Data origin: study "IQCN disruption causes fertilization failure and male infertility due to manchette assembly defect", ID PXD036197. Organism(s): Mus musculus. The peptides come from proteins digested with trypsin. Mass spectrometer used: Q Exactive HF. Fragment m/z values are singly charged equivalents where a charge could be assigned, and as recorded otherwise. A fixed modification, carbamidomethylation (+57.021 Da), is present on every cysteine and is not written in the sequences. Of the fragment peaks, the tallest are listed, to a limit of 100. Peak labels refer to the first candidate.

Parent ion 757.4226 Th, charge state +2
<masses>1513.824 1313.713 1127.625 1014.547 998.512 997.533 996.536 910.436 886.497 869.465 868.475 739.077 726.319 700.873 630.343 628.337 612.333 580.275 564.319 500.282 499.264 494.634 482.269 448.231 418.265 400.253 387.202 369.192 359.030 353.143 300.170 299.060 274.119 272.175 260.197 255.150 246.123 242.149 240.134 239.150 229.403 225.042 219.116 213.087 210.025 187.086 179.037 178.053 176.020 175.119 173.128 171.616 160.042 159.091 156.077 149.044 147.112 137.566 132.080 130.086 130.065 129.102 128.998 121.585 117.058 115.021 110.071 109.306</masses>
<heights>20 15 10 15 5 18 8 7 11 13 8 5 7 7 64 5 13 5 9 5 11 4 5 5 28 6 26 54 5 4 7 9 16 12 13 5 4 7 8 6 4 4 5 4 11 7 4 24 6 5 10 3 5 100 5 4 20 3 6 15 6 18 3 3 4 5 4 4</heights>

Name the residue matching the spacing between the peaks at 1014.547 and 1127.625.
A gap of 113.078 fits leucine or isoleucine (L/I), residue mass 113.084.

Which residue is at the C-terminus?
Lysine (K).

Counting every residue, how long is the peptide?
The peptide is 13 residues long.

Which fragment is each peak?
147.112: y1 +K, 260.197: y2 +I, 418.265: y4 +GT, 630.343: y6 +PD, 886.497: y8 +QK, 1014.547: y9 +Q, 1127.625: y10 +L, 564.319: y10++, 1313.713: y11 +W, 700.873: y12++ +S, 387.202: b3 +LSW, 500.282: b4 +L, 628.337: b5 +Q, 129.102: y1-H2O, 130.086: y1-NH3, 400.253: y4-H2O, 612.333: y6-H2O, 868.475: y8-H2O, 869.465: y8-NH3, 996.536: y9-H2O, 997.533: y9-NH3, 499.264: y9-NH3++, 369.192: b3-H2O, 482.269: b4-H2O, 173.128: a2, 1513.824: precursor, 213.087: internal-PD, 242.149: internal-LQ, 246.123: internal-SW-CO, 272.175: internal-WL-CO, 274.119: internal-SW, 300.170: internal-WL, 159.091: imm W

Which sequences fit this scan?
LSWLQQKPDGTIK, secure, 99%

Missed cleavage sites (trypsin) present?
Zero missed sites.

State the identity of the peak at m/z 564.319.
The identity of the m/z 564.319 peak is y10++: the last 10 residues (LQQKPDGTIK), charge 2+.

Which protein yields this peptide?
Immunoglobulin kappa chain variable 9-124 (Igkv9-124, A0A0G2JDR3), residues 55 to 67.

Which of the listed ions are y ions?
y1, y2, y4, y6, y8, y9, y10, y11 and y12.